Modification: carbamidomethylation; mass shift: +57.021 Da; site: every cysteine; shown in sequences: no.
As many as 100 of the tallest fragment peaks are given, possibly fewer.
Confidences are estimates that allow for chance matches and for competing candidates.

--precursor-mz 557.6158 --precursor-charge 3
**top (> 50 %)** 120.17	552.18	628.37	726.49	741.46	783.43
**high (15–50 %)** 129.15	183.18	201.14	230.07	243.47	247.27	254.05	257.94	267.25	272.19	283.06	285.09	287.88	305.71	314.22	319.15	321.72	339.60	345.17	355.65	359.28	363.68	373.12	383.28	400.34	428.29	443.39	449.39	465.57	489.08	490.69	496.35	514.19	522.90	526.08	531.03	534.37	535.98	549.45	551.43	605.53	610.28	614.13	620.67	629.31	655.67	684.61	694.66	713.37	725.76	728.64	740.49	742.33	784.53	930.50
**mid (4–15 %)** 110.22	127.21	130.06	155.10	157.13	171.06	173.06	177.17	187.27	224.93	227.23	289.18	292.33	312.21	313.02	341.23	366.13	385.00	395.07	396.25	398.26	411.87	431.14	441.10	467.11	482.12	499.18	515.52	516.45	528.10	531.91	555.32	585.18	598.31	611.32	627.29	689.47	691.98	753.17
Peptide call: HFQTNIFGPFYATK
Assignment confidence: almost certain
PTMs: none; Matched intensity: 36%; Bond coverage: 8 of 13; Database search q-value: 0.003; Measured neutral mass: 1669.826 Da; Residues the ladder does not order: H1-F2, Q3-T4, P9-F10, A12-K14
Fragment annotation: 319.15 = y3, 482.12 = y4, 726.49 = y6, 363.68 = y6^2, 783.43 = y7, 930.50 = y8, 285.09 = b2, 514.19 = b4, 257.94 = b4^2, 628.37 = b5, 741.46 = b6, 267.25 = b2-H2O, 496.35 = b4-H2O, 610.28 = b5-H2O, 120.17 = Imm-F, 611.32 = b5-H2O M+1, 742.33 = b6 M+1, 784.53 = y7 M+1

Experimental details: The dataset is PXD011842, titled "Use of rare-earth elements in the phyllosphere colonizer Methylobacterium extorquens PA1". Organism of origin: Methylorubrum extorquens PA1. Sample conditions: strain: PA1; material: bacterial cells; setting: in planta (Arabidopsis thaliana phyllosphere). The digesting enzyme was trypsin. MS instrument: Orbitrap Fusion | fragmentation: HCD. MS2 resolution: low (0.5 m/z tolerance).